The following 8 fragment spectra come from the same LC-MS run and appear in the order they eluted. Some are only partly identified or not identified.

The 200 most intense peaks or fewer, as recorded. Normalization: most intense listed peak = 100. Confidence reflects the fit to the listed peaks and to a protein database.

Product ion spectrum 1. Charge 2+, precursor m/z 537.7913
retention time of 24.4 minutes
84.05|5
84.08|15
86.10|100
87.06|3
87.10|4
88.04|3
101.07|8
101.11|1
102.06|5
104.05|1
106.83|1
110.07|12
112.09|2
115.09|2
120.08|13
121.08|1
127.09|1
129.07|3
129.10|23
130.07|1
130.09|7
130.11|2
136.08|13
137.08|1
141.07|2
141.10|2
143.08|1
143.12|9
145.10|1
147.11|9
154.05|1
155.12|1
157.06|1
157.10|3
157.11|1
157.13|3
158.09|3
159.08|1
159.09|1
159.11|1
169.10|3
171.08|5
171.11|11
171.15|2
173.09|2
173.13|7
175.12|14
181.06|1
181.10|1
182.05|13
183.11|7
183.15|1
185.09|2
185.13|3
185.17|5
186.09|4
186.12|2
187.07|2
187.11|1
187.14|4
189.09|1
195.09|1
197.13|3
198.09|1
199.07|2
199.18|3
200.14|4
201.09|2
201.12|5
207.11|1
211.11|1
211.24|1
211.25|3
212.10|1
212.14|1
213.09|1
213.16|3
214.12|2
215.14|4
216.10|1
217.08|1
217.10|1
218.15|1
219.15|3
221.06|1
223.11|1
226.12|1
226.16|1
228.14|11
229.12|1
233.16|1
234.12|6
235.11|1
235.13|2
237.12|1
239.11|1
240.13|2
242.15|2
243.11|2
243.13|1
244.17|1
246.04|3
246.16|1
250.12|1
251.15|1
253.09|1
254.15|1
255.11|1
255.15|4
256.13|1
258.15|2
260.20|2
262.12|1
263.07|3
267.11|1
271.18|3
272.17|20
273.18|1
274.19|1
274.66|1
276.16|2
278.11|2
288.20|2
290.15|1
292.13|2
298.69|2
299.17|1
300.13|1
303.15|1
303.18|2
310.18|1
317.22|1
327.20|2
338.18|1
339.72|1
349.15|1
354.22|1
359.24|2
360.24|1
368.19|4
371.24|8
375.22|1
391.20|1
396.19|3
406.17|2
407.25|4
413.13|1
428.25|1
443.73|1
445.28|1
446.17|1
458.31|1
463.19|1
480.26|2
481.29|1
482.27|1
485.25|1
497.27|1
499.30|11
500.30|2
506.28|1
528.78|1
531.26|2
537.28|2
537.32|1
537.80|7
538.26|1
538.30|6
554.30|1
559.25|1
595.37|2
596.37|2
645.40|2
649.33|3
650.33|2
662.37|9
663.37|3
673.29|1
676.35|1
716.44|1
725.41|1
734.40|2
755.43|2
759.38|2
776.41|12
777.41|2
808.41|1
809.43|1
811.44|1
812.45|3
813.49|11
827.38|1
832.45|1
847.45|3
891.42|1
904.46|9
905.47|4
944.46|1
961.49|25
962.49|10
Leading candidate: IGGANYQVPR
Estimated probability: 99%
Elemental formula: C47H75N15O14
Annotation:
* 175.12 = y1+ +R
* 272.17 = y2+ +P
* 371.24 = y3+ +V
* 499.30 = y4+ +Q
* 662.37 = y5+ +Y
* 776.41 = y6+ +N
* 847.45 = y7+ +A
* 904.46 = y8+ +G
* 961.49 = y9+ +G
* 171.11 = b2+ +IG
* 228.14 = b3+ +G
* 299.17 = b4+ +A
* 157.11 = y1-H2O+
* 158.09 = y1-NH3+
* 255.15 = y2-NH3+
* 354.22 = y3-NH3+
* 481.29 = y4-H2O+
* 482.27 = y4-NH3+
* 759.38 = y6-NH3+
* 944.46 = y9-NH3+
* 396.19 = b5-NH3+
* 559.25 = b6-NH3+
* 143.12 = a2+
* 200.14 = a3+
* 271.18 = a4+
* 129.07 = internal GA
* 186.09 = internal AN
* 197.13 = internal VP
* 243.11 = internal GAN
* 250.12 = internal NY-CO
* 278.11 = internal NY
* 292.13 = internal YQ
* 300.13 = internal GGAN
* 349.15 = internal ANY
* 391.20 = internal YQV
* 406.17 = internal NYQ
* 84.05 = imm. Q-NH3
* 86.10 = imm. L/I
* 87.06 = imm. N
* 101.07 = imm. Q
* 112.09 = imm. R-NH3
* 136.08 = imm. Y
* 87.10 = imm. L/I M+1
* 137.08 = imm. Y M+1
* 273.18 = y2+ M+1
* 500.30 = y4+ M+1
* 663.37 = y5+ M+1
* 777.41 = y6+ M+1
* 905.47 = y8+ M+1
* 962.49 = y9+ M+1

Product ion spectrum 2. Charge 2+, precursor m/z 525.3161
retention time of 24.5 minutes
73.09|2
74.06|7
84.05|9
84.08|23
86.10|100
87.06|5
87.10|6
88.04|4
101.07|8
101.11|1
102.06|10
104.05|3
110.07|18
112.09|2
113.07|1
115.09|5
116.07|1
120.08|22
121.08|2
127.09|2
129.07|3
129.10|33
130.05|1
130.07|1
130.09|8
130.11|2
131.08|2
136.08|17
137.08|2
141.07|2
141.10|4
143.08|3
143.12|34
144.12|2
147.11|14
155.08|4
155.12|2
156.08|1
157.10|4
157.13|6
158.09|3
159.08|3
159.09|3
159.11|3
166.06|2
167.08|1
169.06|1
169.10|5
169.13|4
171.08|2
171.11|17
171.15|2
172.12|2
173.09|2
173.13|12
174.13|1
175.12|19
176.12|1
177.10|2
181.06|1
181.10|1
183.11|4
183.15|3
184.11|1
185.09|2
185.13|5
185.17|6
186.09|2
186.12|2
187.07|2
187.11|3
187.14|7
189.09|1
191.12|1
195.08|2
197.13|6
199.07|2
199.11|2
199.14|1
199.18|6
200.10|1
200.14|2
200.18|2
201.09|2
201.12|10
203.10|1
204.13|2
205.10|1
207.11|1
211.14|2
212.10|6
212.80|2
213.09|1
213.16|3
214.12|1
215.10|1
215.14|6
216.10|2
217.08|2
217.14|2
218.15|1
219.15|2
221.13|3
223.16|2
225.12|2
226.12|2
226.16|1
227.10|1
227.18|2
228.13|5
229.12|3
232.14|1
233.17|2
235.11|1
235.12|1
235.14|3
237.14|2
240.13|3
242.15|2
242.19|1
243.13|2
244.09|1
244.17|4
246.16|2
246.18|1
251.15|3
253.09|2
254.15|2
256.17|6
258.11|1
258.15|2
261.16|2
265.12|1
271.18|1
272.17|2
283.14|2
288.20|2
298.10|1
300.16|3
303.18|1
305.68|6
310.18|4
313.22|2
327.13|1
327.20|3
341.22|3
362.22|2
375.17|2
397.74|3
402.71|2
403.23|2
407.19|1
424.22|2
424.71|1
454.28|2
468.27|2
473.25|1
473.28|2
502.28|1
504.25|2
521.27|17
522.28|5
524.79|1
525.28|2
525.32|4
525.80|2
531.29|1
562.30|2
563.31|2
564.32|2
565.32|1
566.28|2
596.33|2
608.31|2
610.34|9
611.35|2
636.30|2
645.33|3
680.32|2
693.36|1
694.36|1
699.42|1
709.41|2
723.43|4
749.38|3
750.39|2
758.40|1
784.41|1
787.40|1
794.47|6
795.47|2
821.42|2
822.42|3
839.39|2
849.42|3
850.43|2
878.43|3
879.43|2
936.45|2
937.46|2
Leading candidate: AALAIHNALR
Estimated probability: 35%
Lower-ranked matches: AAIAIHNALR (prob. 35%)
The sequence fits with Ile and with Leu.
Annotation for the first candidate:
* 175.12 = y1+ +R
* 288.20 = y2+ +L
* 473.28 = y4+ +NA
* 610.34 = y5+ +H
* 305.68 = y5++
* 723.43 = y6+ +I
* 362.22 = y6++
* 794.47 = y7+ +A
* 397.74 = y7++
* 454.28 = y8++ +L
* 143.08 = b2+ +AA
* 256.17 = b3+ +L
* 327.20 = b4+ +A
* 158.09 = y1-NH3+
* 271.18 = y2-NH3+
* 115.09 = a2+
* 525.32 = precursor++
* 86.10 = imm. L/I
* 87.06 = imm. N
* 110.07 = imm. H
* 112.09 = imm. R-NH3
* 87.10 = imm. L/I M+1
* 176.12 = y1+ M+1
* 611.35 = y5+ M+1
* 795.47 = y7+ M+1

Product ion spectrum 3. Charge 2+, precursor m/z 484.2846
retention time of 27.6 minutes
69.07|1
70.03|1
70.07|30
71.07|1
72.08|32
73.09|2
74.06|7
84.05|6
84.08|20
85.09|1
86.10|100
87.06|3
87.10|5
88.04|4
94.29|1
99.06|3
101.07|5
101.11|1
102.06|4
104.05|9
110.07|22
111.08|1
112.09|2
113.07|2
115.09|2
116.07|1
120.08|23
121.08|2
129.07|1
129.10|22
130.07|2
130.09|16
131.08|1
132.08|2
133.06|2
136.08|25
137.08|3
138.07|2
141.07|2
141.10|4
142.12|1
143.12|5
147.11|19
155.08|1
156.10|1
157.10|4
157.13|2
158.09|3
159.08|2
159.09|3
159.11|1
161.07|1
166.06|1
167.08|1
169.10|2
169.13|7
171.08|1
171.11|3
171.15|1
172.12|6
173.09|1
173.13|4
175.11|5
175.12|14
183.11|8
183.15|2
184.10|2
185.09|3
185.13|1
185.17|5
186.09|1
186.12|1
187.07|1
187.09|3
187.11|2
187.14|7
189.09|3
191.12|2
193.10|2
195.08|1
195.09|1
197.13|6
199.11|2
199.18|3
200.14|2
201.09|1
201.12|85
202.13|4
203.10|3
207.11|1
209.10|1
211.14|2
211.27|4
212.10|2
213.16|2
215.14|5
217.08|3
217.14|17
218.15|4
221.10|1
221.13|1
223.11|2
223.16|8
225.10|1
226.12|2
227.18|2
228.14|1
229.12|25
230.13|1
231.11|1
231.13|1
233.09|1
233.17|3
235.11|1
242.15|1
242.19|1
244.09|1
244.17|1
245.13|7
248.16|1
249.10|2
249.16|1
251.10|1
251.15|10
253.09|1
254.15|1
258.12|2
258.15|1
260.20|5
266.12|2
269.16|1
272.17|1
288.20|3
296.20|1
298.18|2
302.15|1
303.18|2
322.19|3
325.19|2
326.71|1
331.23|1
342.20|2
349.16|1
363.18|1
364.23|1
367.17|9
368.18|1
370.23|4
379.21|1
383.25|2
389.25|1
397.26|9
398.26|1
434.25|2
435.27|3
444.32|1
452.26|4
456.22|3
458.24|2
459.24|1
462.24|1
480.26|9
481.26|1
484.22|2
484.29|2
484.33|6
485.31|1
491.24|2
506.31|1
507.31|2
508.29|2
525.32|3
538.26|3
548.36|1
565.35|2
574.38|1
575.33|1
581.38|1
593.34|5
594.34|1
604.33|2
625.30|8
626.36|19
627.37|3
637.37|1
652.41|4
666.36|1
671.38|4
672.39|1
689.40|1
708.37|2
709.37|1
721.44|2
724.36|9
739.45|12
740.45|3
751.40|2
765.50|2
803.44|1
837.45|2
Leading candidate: DLLTQHIK
Estimated probability: 90%
Elemental formula: C43H74N12O13
Annotation:
* 147.11 = y1+ +K
* 260.20 = y2+ +I
* 397.26 = y3+ +H
* 525.32 = y4+ +Q
* 626.36 = y5+ +T
* 739.45 = y6+ +L
* 370.23 = y6++
* 229.12 = b2+ +DL
* 342.20 = b3+ +L
* 708.37 = b6+ +TQH
* 129.10 = y1-H2O+
* 130.09 = y1-NH3+
* 242.19 = y2-H2O+
* 507.31 = y4-H2O+
* 508.29 = y4-NH3+
* 721.44 = y6-H2O+
* 803.44 = b7-H2O+
* 88.04 = a1+
* 201.12 = a2+
* 187.14 = internal LT-CO
* 197.13 = internal LT-H2O
* 199.18 = internal LL-CO
* 215.14 = internal LT
* 223.16 = internal HI-CO
* 227.18 = internal LL
* 251.15 = internal HI
* 266.12 = internal QH
* 349.16 = internal TQH-H2O
* 367.17 = internal TQH
* 379.21 = internal QHI
* 480.26 = internal LTQH
* 74.06 = imm. T
* 84.05 = imm. Q-NH3
* 84.08 = imm. K-NH3
* 86.10 = imm. L/I
* 101.07 = imm. Q
* 101.11 = imm. K
* 110.07 = imm. H
* 85.09 = imm. K-NH3 M+1
* 87.10 = imm. L/I M+1
* 111.08 = imm. H M+1
* 202.13 = a2+ M+1
* 368.18 = internal TQH M+1
* 398.26 = y3+ M+1
* 481.26 = internal LTQH M+1
* 627.37 = y5+ M+1
* 709.37 = b6+ M+1
* 740.45 = y6+ M+1

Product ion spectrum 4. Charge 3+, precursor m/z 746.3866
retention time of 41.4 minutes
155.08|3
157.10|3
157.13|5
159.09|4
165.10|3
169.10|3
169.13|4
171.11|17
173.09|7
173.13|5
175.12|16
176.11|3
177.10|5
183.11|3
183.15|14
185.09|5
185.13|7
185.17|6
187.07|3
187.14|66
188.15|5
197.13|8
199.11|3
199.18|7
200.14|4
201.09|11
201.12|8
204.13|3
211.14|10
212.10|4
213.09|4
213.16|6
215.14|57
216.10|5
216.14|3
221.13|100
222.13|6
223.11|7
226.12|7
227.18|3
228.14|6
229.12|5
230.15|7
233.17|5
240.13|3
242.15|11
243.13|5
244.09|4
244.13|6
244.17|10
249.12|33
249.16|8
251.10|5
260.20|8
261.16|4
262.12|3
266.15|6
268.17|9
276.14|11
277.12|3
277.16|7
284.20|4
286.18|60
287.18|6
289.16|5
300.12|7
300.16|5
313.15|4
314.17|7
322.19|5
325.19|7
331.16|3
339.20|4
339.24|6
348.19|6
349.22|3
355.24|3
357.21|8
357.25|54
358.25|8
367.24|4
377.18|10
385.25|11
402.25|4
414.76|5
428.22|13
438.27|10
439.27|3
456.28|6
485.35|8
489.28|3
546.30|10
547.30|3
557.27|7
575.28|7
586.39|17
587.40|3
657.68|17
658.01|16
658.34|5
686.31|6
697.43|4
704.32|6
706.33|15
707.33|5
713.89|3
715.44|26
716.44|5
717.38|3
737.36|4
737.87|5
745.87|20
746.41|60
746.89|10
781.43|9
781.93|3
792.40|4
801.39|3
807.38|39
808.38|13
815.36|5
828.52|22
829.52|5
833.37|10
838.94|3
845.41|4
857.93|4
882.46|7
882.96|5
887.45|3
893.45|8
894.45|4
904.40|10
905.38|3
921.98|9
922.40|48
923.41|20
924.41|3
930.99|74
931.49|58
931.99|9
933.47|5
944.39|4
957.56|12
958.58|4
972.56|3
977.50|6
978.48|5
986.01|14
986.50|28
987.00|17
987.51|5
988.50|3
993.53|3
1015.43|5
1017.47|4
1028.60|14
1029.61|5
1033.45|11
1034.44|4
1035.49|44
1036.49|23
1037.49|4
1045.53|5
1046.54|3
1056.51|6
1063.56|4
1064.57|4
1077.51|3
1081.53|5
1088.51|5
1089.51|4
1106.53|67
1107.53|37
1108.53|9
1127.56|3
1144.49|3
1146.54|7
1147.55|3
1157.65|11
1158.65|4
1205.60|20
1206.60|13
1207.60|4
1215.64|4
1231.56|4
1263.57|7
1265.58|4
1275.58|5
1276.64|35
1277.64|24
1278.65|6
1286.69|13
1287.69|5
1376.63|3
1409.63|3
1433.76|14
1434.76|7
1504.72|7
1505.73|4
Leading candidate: TFQPSDKFEEAEIETKPIK
Estimated probability: 99%
Elemental formula: C101H157N23O34
Annotation:
* 260.20 = y2+ +IK
* 357.25 = y3+ +P
* 485.35 = y4+ +K
* 586.39 = y5+ +T
* 715.44 = y6+ +E
* 828.52 = y7+ +I
* 414.76 = y7++
* 957.56 = y8+ +E
* 1028.60 = y9+ +A
* 1157.65 = y10+ +E
* 1286.69 = y11+ +E
* 1433.76 = y12+ +F
* 717.38 = y12++
* 781.43 = y13++ +K
* 838.94 = y14++ +D
* 882.46 = y15++ +S
* 930.99 = y16++ +P
* 249.12 = b2+ +TF
* 377.18 = b3+ +Q
* 1409.63 = b12+
* 339.24 = y3-H2O+
* 697.43 = y6-H2O+
* 349.22 = y6-H2O++
* 921.98 = y16-H2O++
* 986.01 = y17-H2O++
* 986.50 = y17-NH3++
* 221.13 = a2+
* 300.12 = internal PSD
* 313.15 = internal QPS
* 314.17 = internal AEI
* 331.16 = internal SDK
* 428.22 = internal PSDK
* 575.28 = internal PSDKF
* 704.32 = internal PSDKFE
* 222.13 = a2+ M+1
* 358.25 = y3+ M+1
* 587.40 = y5+ M+1
* 716.44 = y6+ M+1
* 781.93 = y13++ M+1
* 829.52 = y7+ M+1
* 882.96 = y15++ M+1
* 931.49 = y16++ M+1
* 931.99 = y16++ M+2
* 987.00 = y17-NH3++ M+1
* 987.51 = y17-NH3++ M+2
* 1029.61 = y9+ M+1
* 1158.65 = y10+ M+1
* 1287.69 = y11+ M+1
* 1434.76 = y12+ M+1

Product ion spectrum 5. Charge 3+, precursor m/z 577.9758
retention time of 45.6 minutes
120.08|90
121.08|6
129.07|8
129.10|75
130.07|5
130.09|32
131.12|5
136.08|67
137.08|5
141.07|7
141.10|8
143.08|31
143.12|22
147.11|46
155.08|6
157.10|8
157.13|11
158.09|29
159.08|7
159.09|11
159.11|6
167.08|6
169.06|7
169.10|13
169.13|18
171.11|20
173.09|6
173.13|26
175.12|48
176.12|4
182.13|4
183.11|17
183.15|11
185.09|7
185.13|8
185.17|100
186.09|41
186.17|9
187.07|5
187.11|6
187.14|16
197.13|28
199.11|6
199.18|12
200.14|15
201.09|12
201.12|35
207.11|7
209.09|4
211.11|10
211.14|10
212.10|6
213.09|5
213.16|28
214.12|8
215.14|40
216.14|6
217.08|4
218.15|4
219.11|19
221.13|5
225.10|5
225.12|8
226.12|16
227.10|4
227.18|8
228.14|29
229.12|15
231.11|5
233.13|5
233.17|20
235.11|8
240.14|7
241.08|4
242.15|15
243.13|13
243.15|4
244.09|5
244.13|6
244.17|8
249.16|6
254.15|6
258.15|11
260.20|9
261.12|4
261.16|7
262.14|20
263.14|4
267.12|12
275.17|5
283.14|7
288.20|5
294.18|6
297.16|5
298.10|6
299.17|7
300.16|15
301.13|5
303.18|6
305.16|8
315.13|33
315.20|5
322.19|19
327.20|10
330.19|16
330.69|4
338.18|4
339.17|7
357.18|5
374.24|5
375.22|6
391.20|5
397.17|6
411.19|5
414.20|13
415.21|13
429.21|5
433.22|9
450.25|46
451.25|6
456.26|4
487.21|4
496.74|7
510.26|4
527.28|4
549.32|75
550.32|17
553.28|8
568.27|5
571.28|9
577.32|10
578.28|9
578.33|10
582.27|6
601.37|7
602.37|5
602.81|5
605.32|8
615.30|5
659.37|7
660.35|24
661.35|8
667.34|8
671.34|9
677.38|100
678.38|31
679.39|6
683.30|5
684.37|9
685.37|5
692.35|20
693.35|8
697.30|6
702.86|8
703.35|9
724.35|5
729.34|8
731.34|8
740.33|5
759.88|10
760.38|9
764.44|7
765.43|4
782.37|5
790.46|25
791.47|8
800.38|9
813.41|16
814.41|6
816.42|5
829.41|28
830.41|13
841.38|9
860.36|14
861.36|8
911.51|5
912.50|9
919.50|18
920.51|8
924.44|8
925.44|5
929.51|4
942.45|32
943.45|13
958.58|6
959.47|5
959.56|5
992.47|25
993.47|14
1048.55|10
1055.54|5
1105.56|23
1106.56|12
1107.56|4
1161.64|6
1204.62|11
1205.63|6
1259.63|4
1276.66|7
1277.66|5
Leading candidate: AAANKDLEEIQVQFR
Estimated probability: 99%
Elemental formula: C75H122N22O25
Annotation:
* 175.12 = y1+ +R
* 322.19 = y2+ +F
* 450.25 = y3+ +Q
* 549.32 = y4+ +V
* 677.38 = y5+ +Q
* 790.46 = y6+ +I
* 919.50 = y7+ +E
* 1048.55 = y8+ +E
* 1161.64 = y9+ +L
* 1276.66 = y10+ +D
* 143.08 = b2+ +AA
* 214.12 = b3+ +A
* 456.26 = b5+ +NK
* 571.28 = b6+ +D
* 684.37 = b7+ +L
* 813.41 = b8+ +E
* 942.45 = b9+ +E
* 1055.54 = b10+ +I
* 158.09 = y1-NH3+
* 305.16 = y2-NH3+
* 433.22 = y3-NH3+
* 660.35 = y5-NH3+
* 1259.63 = y10-NH3+
* 553.28 = b6-H2O+
* 667.34 = b7-NH3+
* 924.44 = b9-H2O+
* 429.21 = internal ANKD
* 487.21 = internal DLEE
* 120.08 = imm. F
* 121.08 = imm. F M+1
* 176.12 = y1+ M+1
* 451.25 = y3+ M+1
* 550.32 = y4+ M+1
* 661.35 = y5-NH3+ M+1
* 678.38 = y5+ M+1
* 679.39 = y5+ M+2
* 685.37 = b7+ M+1
* 791.47 = y6+ M+1
* 814.41 = b8+ M+1
* 920.51 = y7+ M+1
* 943.45 = b9+ M+1
* 1277.66 = y10+ M+1

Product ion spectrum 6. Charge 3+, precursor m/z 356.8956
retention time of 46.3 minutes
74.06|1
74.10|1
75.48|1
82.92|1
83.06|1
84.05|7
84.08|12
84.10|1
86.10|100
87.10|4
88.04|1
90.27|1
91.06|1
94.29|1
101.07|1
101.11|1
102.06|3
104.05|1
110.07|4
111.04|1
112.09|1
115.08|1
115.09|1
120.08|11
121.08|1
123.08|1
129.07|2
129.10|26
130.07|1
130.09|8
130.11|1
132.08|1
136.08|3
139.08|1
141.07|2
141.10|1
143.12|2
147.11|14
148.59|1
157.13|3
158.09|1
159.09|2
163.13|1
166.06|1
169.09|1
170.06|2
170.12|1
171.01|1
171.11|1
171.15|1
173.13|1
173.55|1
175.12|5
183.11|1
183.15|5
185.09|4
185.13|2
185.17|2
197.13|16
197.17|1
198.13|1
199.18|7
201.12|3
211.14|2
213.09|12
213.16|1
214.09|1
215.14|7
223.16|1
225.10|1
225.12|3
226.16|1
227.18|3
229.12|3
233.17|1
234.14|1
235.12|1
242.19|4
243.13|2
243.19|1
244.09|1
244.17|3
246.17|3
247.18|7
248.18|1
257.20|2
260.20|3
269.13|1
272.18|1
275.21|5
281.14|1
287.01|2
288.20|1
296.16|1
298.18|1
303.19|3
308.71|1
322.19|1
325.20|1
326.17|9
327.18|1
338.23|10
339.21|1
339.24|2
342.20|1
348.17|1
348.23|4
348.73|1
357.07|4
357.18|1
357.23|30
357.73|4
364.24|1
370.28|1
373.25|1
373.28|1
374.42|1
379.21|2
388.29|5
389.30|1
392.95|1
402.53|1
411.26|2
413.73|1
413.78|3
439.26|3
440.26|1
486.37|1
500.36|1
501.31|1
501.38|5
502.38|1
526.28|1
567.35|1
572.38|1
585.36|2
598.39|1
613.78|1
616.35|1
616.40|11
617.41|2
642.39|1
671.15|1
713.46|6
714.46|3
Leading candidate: EIIPDIIKK
Estimated probability: 99%
Elemental formula: C50H89N11O14
Annotation:
* 147.11 = y1+ +K
* 74.06 = y1++
* 275.21 = y2+ +K
* 388.29 = y3+ +I
* 501.38 = y4+ +I
* 616.40 = y5+ +D
* 308.71 = y5++
* 713.46 = y6+ +P
* 413.78 = y7++ +I
* 243.13 = b2+ +EI
* 129.10 = y1-H2O+
* 130.09 = y1-NH3+
* 257.20 = y2-H2O+
* 370.28 = y3-H2O+
* 598.39 = y5-H2O+
* 348.23 = y6-H2O++
* 225.12 = b2-H2O+
* 102.06 = a1+
* 215.14 = a2+
* 183.15 = internal IP-CO
* 185.09 = internal PD-CO
* 199.18 = internal II-CO
* 201.12 = internal DI-CO
* 211.14 = internal IP
* 213.09 = internal PD
* 227.18 = internal II
* 229.12 = internal DI
* 242.19 = internal IK
* 326.17 = internal IPD
* 342.20 = internal DII
* 439.26 = internal IIPD
* 567.35 = internal PDIIK
* 84.05 = imm. E-H2O
* 84.08 = imm. K-NH3
* 86.10 = imm. L/I
* 88.04 = imm. D
* 101.11 = imm. K
* 87.10 = imm. L/I M+1
* 130.11 = y1-H2O+ M+1
* 214.09 = internal PD M+1
* 243.19 = internal IK M+1
* 327.18 = internal IPD M+1
* 348.73 = y6-H2O++ M+1
* 389.30 = y3+ M+1
* 440.26 = internal IIPD M+1
* 502.38 = y4+ M+1
* 617.41 = y5+ M+1
* 714.46 = y6+ M+1

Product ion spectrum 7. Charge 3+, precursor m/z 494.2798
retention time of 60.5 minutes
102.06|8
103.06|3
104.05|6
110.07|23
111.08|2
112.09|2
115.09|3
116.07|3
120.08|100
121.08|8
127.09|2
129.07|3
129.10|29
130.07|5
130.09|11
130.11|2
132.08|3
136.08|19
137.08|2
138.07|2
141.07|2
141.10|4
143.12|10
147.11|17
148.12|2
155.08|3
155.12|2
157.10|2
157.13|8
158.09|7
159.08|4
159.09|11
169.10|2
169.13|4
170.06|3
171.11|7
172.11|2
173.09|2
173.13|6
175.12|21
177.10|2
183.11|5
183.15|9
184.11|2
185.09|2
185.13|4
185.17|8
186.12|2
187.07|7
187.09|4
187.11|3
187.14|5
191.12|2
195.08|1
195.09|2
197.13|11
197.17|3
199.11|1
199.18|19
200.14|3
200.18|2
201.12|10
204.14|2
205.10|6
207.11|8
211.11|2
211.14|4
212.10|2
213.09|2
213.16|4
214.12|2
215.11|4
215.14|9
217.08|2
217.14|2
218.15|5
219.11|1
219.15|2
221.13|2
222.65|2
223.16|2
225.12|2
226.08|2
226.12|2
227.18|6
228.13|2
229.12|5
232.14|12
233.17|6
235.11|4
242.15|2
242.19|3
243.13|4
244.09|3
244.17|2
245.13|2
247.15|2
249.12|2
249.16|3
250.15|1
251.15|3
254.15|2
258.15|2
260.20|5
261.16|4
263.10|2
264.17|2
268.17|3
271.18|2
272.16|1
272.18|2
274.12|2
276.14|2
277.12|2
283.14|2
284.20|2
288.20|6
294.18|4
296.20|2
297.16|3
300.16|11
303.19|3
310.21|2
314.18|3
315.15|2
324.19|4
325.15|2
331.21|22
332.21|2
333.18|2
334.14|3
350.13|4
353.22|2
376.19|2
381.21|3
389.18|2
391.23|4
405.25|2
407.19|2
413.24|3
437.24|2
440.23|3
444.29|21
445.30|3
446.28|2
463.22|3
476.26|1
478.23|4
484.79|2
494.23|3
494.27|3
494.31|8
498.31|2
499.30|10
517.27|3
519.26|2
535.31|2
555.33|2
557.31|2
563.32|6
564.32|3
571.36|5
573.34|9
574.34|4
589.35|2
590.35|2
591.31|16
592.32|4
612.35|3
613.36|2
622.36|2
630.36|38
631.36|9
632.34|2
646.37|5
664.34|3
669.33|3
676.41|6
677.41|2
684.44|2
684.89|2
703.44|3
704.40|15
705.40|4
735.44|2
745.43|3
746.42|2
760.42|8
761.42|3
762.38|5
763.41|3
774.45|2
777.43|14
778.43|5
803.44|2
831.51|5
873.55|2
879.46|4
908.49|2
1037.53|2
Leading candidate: KYDALLFGEIVGR
Estimated probability: 99%
Elemental formula: C69H109N17O19
Annotation:
* 175.12 = y1+ +R
* 232.14 = y2+ +G
* 331.21 = y3+ +V
* 444.29 = y4+ +I
* 222.65 = y4++
* 573.34 = y5+ +E
* 630.36 = y6+ +G
* 777.43 = y7+ +F
* 407.19 = b3+ +KYD
* 478.23 = b4+ +A
* 591.31 = b5+ +L
* 704.40 = b6+ +L
* 908.49 = b8+ +FG
* 1037.53 = b9+ +E
* 158.09 = y1-NH3+
* 215.11 = y2-NH3+
* 314.18 = y3-NH3+
* 555.33 = y5-H2O+
* 612.35 = y6-H2O+
* 389.18 = b3-H2O+
* 264.17 = a2+
* 563.32 = a5+
* 676.41 = a6+
* 300.16 = internal DAL
* 334.14 = internal FGE
* 350.13 = internal YDA
* 413.24 = internal DALL
* 463.22 = internal YDAL
* 102.06 = imm. E
* 112.09 = imm. R-NH3
* 120.08 = imm. F
* 136.08 = imm. Y
* 121.08 = imm. F M+1
* 137.08 = imm. Y M+1
* 332.21 = y3+ M+1
* 445.30 = y4+ M+1
* 564.32 = a5+ M+1
* 574.34 = y5+ M+1
* 592.32 = b5+ M+1
* 631.36 = y6+ M+1
* 677.41 = a6+ M+1
* 705.40 = b6+ M+1
* 778.43 = y7+ M+1

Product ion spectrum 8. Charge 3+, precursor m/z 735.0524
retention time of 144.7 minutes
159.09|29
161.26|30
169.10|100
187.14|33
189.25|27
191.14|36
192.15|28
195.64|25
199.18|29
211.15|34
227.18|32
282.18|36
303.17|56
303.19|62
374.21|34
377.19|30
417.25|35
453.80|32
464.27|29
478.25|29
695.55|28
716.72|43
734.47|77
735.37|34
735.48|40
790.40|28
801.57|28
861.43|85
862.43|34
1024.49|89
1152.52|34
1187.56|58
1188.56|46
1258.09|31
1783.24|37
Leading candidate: not identified

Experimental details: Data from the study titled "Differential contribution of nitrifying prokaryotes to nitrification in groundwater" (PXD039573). Recorded for this sample: material: groundwater filter biomass (0.2 µm); setting: karstic carbonate rock aquifer groundwater; extract: phenol-chloroform protein extract, in-gel tryptic digest. The digesting enzyme was trypsin. MS2 spectra: HCD, acquired on Q Exactive HF.